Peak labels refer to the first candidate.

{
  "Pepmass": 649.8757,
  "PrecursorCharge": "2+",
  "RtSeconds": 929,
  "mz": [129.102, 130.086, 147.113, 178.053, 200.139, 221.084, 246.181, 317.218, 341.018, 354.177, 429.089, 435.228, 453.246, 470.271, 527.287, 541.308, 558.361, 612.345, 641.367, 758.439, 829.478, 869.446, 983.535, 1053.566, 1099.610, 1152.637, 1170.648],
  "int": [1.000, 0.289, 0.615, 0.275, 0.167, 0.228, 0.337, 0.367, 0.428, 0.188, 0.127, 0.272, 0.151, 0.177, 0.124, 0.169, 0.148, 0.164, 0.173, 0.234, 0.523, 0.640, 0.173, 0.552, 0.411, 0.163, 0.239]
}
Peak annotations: 147.113 = y1 | 246.181 = y2 | 317.218 = y3 | 558.361 = y6 | 758.439 = y8 | 829.478 = y9 | 1099.610 = y12 | 1170.648 = y13 | 200.139 = b2 | 470.271 = b5 | 541.308 = b6 | 612.345 = b7 | 869.446 = b10 | 435.228 = b10²⁺ | 1053.566 = b12 | 527.287 = b12²⁺ | 1152.637 = b13 | 129.102 = y1-H2O | 130.086 = y1-NH3 | 354.177 = b4-NH3 | 453.246 = b5-NH3
Candidate sequences: {"KAGNVAAEGAIAVK": "99%"}
Mods: none | Monoisotopic mass: 1297.7354 Da | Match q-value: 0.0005 | Measured neutral mass: 1297.737 Da | Order taken from the database: G3-V5, G9-A10

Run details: Conditions of this sample: material: biological traces on historical clothing; extract: SDS-PAGE single band, trypsin digest. Digestion protease: trypsin. For these measurements the instrument was Orbitrap Astral.